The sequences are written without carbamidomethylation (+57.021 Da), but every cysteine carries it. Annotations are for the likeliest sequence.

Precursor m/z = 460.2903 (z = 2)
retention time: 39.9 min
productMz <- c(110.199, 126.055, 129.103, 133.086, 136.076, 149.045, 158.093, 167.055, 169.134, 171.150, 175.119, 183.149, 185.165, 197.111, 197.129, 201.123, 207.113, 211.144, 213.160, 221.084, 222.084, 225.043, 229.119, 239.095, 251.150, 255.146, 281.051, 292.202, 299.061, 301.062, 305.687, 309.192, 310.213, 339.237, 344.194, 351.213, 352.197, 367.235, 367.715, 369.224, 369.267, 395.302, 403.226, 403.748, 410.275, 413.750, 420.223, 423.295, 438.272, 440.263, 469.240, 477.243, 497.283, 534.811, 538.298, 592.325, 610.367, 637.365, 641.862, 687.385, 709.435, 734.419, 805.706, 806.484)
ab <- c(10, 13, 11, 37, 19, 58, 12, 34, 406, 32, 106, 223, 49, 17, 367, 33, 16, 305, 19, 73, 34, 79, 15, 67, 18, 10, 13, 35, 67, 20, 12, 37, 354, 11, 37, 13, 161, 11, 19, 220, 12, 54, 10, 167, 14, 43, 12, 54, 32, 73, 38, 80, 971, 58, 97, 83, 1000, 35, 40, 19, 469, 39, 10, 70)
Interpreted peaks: 175.119 y1; 369.224 y3; 440.263 y4; 497.283 y5; 610.367 y6; 305.687 y6++; 709.435 y7; 806.484 y8; 403.748 y8++; 211.144 b2; 310.213 b3; 423.295 b4; 158.093 y1-NH3; 255.146 y2-NH3; 351.213 y3-H2O; 352.197 y3-NH3; 292.202 b3-H2O; 183.149 a2; 395.302 a4; 169.134 int PV-CO; 185.165 int VL-CO; 197.129 int PV; 213.160 int VL; 367.235 int PVLG; 438.272 int PVLGA
Leading candidate: LPVLGAPPR
Posterior probability: 99%
Molecular formula: C43H74N12O10
Monoisotopic mass: 918.5651 Da
Mass error: +1.0 ppm
Bond coverage: 7 of 8
Protein: Erythropoietin (EPO, P01588)
Precursor neutral mass: 918.566 Da
Order not shown by the fragments: none

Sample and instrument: Sample organism: Homo sapiens. Fragment ions were generated by HCD.